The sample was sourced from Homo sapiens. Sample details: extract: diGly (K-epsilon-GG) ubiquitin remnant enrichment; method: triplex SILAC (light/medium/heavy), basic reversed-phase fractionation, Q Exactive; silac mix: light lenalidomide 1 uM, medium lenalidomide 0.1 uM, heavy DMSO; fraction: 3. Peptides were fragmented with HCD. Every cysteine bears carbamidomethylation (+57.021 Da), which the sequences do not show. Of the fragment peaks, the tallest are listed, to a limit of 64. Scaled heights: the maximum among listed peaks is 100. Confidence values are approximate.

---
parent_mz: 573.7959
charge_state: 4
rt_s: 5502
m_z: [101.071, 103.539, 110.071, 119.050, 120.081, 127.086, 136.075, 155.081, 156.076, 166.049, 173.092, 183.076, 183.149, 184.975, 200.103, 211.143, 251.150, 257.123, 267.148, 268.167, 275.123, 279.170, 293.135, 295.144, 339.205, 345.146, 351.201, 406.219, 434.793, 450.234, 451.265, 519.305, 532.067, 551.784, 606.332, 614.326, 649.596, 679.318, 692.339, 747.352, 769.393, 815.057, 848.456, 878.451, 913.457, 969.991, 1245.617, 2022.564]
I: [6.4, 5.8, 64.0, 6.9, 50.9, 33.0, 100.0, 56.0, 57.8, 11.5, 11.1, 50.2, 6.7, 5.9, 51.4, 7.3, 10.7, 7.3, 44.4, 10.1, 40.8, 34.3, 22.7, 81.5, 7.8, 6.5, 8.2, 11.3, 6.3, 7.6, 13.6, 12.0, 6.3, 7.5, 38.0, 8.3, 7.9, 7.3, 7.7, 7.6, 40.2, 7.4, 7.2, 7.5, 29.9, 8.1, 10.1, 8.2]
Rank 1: AQGPLAMLQHFDTIYSILHH
Match probability: 0.99
Other contenders: none
Calculated monoisotopic mass: 2291.1521 Da
Source protein: Condensin complex subunit 1 (NCAPD2, Q15021)
Neutral mass: 2291.154 Da
Assignments: 156.076 y1, 293.135 y2, 406.219 y3, 136.075 y3^3, 519.305 y4, 606.332 y5, 769.393 y6, 1245.617 y10, 913.457 y15^2, 969.991 y16^2, 200.103 b2, 257.123 b3, 275.123 y2-H2O, 747.352 y12-NH3^2, 183.076 b2-NH3, 450.234 b5-NH3, 127.086 int. GP-CO, 155.081 int. GP, 183.149 int. PL-CO, 211.143 int. PL, 251.150 int. LH, 268.167 int. GPL, 451.265 int. SILH, 101.071 imm(Q), 110.071 imm(H), 120.081 imm(F)